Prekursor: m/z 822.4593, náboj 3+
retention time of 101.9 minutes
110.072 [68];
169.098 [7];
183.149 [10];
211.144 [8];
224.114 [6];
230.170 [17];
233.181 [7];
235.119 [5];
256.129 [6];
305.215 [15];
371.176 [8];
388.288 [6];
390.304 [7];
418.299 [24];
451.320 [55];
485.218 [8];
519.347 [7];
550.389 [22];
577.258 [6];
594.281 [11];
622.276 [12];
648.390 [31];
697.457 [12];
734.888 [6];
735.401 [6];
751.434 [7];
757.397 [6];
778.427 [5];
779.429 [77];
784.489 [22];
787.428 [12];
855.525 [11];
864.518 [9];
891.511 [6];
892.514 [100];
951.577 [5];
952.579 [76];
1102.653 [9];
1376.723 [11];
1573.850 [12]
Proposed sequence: (+304.21)-LTEMIPLC(+57.02)NHPASFVK(+304.21)
Conf.: 0.99
Modified residues: a TMTpro tag on the N-terminus, carbamidomethylation on C8 and a TMTpro tag on K16 | Molecular formula: C99[13C]14H183N23[15N]4O29S2 | Mass error: +3.8 ppm | Intensity explained: 90% | Bonds covered: 13 of 15 | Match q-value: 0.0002 | Source protein: FAST kinase domain-containing protein 1, mitochondrial (FASTKD1, Q53R41) | Taxon: Homo sapiens | Measured neutral mass: 2464.356 Da
Fragment annotation: immonium H 110.072; int PA 169.098; int IP-28 183.149; int IP 211.144; int HP 235.119; int PAS 256.129; cleaved tag 305.215; int PLC(+57.02) 371.176; a1 390.304; b1 418.299; y1 451.320; int PLC(+57.02)N 485.218; b2 519.347; y2 550.389; int PLC(+57.02)NH 622.276; b3 648.390; y3 697.457; a4 751.434; b10^2 757.397; y11-18^2 778.427; b4 779.429; y4 784.489; y11^2 787.428; y5 855.525; a5 864.518; b5 892.514; y6 952.579; b7 1102.653; b9 1376.723; y11 1573.850

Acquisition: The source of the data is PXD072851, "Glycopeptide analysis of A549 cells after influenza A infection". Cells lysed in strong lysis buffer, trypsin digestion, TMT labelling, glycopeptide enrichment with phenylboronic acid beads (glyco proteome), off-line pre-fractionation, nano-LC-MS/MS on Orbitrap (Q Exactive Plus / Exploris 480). Recorded for this sample: organism: Homo sapiens; influenza A virus; strain: A549; material: cells; fraction: F13. The proteins were cleaved with trypsin. The method of fragmentation was HCD.